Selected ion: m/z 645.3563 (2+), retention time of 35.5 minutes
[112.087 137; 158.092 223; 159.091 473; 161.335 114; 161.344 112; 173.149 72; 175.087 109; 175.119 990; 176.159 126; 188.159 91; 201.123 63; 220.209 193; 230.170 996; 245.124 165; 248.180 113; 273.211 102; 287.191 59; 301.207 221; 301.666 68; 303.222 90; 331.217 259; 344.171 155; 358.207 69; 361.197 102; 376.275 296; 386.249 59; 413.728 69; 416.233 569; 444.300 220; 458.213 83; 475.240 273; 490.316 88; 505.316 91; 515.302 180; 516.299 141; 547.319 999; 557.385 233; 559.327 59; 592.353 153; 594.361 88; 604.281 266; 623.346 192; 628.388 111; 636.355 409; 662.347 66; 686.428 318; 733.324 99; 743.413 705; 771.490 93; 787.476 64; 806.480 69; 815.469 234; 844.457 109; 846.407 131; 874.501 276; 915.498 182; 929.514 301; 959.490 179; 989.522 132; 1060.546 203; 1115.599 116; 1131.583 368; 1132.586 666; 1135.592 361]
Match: (+229.16)-TLLEENWR (secure, 99%)
Precursor mass error: +0.2 ppm; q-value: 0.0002; Residues the ladder does not order: none
Fragment matches: imm R-NH3 at 112.087, y1-NH3+ at 158.092, imm W at 159.091, y1+ at 175.119, whole tag at 230.170, a1+ at 303.222, b1+ at 331.217, y2-NH3+ at 344.171, y2+ at 361.197, b2+ at 444.300, y3-NH3+ at 458.213, y3+ at 475.240, b3+ at 557.385, y4+ at 604.281, precursor-H2O++ at 636.355, b4+ at 686.428, y5+ at 733.324, a5+ at 787.476, b5+ at 815.469, y6+ at 846.407, b6+ at 929.514, y7+ at 959.490, b7+ at 1115.599

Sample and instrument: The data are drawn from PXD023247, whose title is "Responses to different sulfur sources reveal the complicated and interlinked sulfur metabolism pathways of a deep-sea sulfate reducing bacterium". Material from Oceanidesulfovibrio marinus was analysed. Sample conditions: run type: fraction series; strain: CS1; material: cells. The peptides come from proteins digested with trypsin. Measured on Q Exactive Plus (HCD).